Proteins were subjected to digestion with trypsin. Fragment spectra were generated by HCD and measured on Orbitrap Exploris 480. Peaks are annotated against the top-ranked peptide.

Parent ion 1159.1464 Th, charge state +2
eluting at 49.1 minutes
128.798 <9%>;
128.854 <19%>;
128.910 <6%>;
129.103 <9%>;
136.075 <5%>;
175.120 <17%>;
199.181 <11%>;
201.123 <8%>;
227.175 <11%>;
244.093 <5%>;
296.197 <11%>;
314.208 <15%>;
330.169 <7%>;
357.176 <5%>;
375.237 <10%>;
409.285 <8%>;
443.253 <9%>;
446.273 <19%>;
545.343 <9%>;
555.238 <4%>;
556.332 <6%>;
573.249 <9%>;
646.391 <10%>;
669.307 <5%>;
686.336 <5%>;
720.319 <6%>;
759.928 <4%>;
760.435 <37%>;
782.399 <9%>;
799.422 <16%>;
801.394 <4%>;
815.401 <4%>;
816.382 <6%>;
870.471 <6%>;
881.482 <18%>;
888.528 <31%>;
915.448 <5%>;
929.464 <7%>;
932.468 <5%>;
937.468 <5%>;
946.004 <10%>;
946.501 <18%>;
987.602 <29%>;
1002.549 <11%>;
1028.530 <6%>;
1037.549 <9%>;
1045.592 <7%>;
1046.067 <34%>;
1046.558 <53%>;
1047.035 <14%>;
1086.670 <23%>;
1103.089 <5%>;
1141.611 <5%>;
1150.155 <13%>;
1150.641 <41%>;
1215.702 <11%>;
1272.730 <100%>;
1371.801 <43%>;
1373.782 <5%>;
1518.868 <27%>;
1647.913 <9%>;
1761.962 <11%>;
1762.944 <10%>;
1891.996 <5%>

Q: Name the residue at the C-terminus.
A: Arginine, symbol R.

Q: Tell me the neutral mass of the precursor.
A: The m/z less the proton mass (1.00728), all multiplied by 2, is 2316.278 Da.

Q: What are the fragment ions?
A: 175.120 = y1+ | 375.237 = y3+ | 446.273 = y4+ | 545.343 = y5+ | 646.391 = y6+ | 760.435 = y7+ | 888.528 = y8+ | 987.602 = y9+ | 1086.670 = y10+ | 1215.702 = y11+ | 1272.730 = y12+ | 1371.801 = y13+ | 1518.868 = y14+ | 1647.913 = y15+ | 1761.962 = y16+ | 881.482 = y16++ | 946.004 = y17++ | 1002.549 = y18++ | 1046.067 = y19++ | 227.175 = b2+ | 314.208 = b3+ | 556.332 = b5+ | 799.422 = b7+ | 946.501 = b8+ | 1037.549 = y19-NH3++ | 296.197 = b3-H2O+ | 409.285 = b4-H2O+ | 782.399 = b7-NH3+ | 929.464 = b8-NH3+ | 1028.530 = b9-NH3+ | 199.181 = a2+ | 1150.641 = prec-NH3++ | 201.123 = IS internal | 244.093 = EN internal | 330.169 = SLE internal | 357.176 = LEN internal | 443.253 = ISLE internal

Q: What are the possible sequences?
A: LISLENEFVGEVVKNTVASIR
Assignment confidence: confident, 99%

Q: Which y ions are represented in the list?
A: y1, y3, y4, y5, y6, y7, y8, y9, y10, y11, y12, y13, y14, y15, y16, y17, y18 and y19.